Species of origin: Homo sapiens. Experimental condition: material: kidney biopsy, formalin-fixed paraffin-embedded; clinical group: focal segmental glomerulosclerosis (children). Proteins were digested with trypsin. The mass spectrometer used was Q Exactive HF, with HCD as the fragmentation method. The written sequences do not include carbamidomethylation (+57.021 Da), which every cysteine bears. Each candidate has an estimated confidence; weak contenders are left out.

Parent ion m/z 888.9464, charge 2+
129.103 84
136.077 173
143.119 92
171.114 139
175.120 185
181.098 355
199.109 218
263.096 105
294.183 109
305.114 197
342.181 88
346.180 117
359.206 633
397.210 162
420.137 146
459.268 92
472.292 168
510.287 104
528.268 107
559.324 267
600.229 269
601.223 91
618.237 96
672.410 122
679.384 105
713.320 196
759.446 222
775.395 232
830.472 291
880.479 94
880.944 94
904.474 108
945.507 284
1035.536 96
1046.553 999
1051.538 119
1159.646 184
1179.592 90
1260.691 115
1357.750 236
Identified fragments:
* 171.114 = int. PT-CO
* 175.120 = y1
* 181.098 = int. PT-H2O
* 199.109 = int. PT
* 305.114 = b2
* 342.181 = y3-NH3
* 359.206 = y3
* 420.137 = b3
* 472.292 = y4
* 528.268 = int. PTITD
* 559.324 = y5
* 600.229 = b5-H2O
* 618.237 = b5
* 672.410 = y6
* 679.384 = y13^2
* 713.320 = b6-H2O
* 759.446 = y7
* 830.472 = y8
* 945.507 = y9
* 1046.553 = y10
* 1159.646 = y11
* 1260.691 = y12
* 1357.750 = y13
Putative IDs:
1. (fo)-EFDPTITDASLSLPSR - 85%
Modified residues: formylation on the N-terminus
Formula: C77H121N19O29
Calculated monoisotopic mass: 1775.8578 Da
Precursor mass error: +11.5 ppm
Matched intensity: 74%
Protein: Caldesmon (CALD1, Q05682)
Location: 120-135
Species: Homo sapiens